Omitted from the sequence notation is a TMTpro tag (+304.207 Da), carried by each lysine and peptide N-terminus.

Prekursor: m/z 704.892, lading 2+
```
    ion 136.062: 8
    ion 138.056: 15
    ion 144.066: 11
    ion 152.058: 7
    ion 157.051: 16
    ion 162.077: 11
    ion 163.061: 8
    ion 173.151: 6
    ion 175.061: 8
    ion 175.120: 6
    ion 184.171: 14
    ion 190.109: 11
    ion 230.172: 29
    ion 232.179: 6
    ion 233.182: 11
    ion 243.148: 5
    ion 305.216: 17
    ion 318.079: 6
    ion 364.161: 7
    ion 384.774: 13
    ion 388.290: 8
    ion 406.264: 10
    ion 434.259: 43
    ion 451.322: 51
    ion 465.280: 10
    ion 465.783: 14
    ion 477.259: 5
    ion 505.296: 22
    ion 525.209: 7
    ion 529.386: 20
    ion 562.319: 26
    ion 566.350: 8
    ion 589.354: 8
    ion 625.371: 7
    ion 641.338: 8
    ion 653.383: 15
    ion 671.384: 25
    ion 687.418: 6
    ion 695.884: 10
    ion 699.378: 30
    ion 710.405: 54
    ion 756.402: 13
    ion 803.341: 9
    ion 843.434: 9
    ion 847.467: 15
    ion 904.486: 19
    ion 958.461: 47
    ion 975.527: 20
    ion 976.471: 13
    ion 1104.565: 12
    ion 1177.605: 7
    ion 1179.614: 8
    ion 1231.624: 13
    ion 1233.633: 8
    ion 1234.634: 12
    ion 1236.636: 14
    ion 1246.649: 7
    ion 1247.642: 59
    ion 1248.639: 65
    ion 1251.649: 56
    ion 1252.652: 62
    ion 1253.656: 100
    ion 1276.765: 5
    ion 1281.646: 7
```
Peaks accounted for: 305.216 is intact tag, 406.264 is a1, 434.259 is b1, 451.322 is y1, 505.296 is b2, 562.319 is b3, 566.350 is y2, 653.383 is y3, 671.384 is a4, 695.884 is p-H2O²⁺, 699.378 is b4, 710.405 is y4, 756.402 is b5, 843.434 is b6, 847.467 is y5, 904.486 is y6, 958.461 is b7, 975.527 is y7
Best match: EAGHGSDK (confidence 0.99)
Chemical formula: C47[13C]14H99N13[15N]4O20
Calculated monoisotopic mass: 1407.7603 Da
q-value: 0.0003
From protein: Plasma membrane calcium-transporting ATPase 4 (Atp2b4, Q6Q477)
Taxon: Mus musculus

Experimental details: Species sampled: Mus musculus. The sample was digested using trypsin. MS/MS on Orbitrap Exploris 480, fragmentation by HCD.